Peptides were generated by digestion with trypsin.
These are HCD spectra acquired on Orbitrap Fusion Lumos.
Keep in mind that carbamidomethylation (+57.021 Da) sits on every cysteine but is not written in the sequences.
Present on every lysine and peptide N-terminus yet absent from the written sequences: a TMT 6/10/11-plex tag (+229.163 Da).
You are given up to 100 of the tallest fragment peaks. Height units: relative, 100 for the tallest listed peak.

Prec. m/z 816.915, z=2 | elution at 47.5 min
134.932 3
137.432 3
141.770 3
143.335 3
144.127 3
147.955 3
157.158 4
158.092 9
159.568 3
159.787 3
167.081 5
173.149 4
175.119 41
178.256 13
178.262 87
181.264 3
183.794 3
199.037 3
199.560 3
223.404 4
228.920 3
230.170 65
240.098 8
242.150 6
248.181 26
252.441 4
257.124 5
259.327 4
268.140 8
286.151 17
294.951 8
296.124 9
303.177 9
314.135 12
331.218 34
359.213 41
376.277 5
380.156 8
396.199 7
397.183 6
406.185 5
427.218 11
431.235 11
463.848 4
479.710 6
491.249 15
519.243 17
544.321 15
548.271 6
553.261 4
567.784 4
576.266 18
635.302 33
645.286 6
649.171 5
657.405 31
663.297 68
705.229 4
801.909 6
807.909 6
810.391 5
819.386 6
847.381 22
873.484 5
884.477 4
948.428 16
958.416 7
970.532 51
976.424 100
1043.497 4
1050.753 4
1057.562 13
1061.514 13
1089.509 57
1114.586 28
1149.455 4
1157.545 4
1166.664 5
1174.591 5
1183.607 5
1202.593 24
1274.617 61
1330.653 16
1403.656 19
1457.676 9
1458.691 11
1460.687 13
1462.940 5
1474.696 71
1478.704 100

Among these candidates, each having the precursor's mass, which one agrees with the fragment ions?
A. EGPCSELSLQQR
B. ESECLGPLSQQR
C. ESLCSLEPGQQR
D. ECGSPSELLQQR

Best fit: D

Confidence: 99%
Fragment matches:
m/z 175.12: y1
m/z 303.18: y2
m/z 431.24: y3
m/z 544.32: y4
m/z 657.41: y5
m/z 873.48: y7
m/z 970.53: y8
m/z 1057.56: y9
m/z 1114.59: y10
m/z 1274.62: y11
m/z 359.21: b1
m/z 519.24: b2
m/z 576.27: b3
m/z 663.30: b4
m/z 847.38: b6
m/z 976.42: b7
m/z 1089.51: b8
m/z 1202.59: b9
m/z 1330.65: b10
m/z 158.09: y1-NH3
m/z 286.15: y2-NH3
m/z 645.29: b4-H2O
m/z 958.42: b7-H2O
m/z 331.22: a1
m/z 491.25: a2
m/z 548.27: a3
m/z 635.30: a4
m/z 819.39: a6
m/z 948.43: a7
m/z 1061.51: a8
m/z 1174.59: a9
m/z 807.91: prec-H2O^2+
m/z 242.15: int. LQ
m/z 257.12: int. QQ
m/z 296.12: int. PSE-H2O
m/z 314.14: int. PSE
m/z 427.22: int. PSEL
m/z 230.17: cleaved tag